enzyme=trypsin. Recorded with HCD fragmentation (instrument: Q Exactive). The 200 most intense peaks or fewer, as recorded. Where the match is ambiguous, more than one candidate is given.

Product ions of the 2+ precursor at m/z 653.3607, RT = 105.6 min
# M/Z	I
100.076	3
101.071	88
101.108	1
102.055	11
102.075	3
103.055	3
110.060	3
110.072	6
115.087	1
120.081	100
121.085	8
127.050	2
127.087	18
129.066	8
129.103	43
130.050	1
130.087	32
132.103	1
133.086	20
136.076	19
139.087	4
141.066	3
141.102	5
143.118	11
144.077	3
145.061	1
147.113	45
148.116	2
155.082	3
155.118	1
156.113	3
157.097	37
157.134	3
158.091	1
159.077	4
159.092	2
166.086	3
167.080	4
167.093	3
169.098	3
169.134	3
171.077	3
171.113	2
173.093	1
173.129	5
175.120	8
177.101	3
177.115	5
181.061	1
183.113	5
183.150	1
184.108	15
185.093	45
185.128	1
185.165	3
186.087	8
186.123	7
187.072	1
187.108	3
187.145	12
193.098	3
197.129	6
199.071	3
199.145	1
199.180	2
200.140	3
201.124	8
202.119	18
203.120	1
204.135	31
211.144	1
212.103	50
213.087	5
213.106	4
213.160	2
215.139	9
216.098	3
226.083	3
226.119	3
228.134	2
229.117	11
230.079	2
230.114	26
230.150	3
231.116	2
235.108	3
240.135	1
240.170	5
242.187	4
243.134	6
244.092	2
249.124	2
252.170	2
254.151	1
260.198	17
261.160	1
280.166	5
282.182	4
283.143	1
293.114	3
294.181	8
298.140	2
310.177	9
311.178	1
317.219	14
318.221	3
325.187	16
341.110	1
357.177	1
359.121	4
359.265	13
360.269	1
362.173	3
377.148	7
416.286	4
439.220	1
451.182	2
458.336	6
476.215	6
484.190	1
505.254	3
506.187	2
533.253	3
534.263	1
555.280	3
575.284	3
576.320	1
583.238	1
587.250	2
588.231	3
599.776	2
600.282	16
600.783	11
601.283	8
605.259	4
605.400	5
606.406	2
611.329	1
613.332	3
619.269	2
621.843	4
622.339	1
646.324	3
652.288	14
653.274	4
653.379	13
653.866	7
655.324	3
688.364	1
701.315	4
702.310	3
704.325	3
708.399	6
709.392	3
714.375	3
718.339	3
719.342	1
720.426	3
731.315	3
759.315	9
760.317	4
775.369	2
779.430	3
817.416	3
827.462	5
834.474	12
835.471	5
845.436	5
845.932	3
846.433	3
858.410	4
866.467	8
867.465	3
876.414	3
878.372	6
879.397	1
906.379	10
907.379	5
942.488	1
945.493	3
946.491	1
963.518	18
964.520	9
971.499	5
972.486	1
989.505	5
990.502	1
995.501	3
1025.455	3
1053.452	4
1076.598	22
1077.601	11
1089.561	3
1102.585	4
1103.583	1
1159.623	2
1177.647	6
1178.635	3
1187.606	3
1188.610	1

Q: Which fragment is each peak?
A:
m/z 147.113: y1
m/z 260.198: y2
m/z 359.265: y3
m/z 458.336: y4
m/z 605.400: y5
m/z 720.426: y6
m/z 834.474: y7
m/z 963.518: y8
m/z 1076.598: y9
m/z 1177.647: y10
m/z 129.066: b1
m/z 230.114: b2
m/z 701.315: b6
m/z 129.103: y1-H2O
m/z 130.087: y1-NH3
m/z 242.187: y2-H2O
m/z 212.103: b2-H2O
m/z 325.187: b3-H2O
m/z 101.071: a1
m/z 202.119: a2
m/z 185.165: VL-CO internal
m/z 187.145: TL-CO internal
m/z 197.129: TL-H2O internal
m/z 199.145: VV internal
m/z 213.160: VL internal
m/z 215.139: TL internal
m/z 216.098: EN-CO internal
m/z 226.083: EN-H2O internal
m/z 230.079: ND internal
m/z 243.134: LE internal
m/z 244.092: EN internal
m/z 341.110: END-H2O internal
m/z 357.177: LEN internal
m/z 359.121: END internal
m/z 362.173: DFV internal
m/z 377.148: NDF internal
m/z 476.215: NDFV internal
m/z 506.187: ENDF internal
m/z 101.108: imm K
m/z 102.055: imm E
m/z 120.081: imm F
m/z 102.075: a1 M+1
m/z 121.085: imm F M+1
m/z 148.116: y1 M+1
m/z 203.120: a2 M+1
m/z 213.106: b2-H2O M+1
m/z 231.116: b2 M+1
m/z 360.269: y3 M+1
m/z 606.406: y5 M+1
m/z 835.471: y7 M+1
m/z 964.520: y8 M+1
m/z 1077.601: y9 M+1

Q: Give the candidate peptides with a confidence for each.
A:
1. (+57.02)-ATLENDFVVLK - 0.85

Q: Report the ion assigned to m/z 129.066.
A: m/z 129.066 is b1: the first residue (A), charge 1+.

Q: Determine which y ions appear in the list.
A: y1, y2, y3, y4, y5, y6, y7, y8, y9 and y10.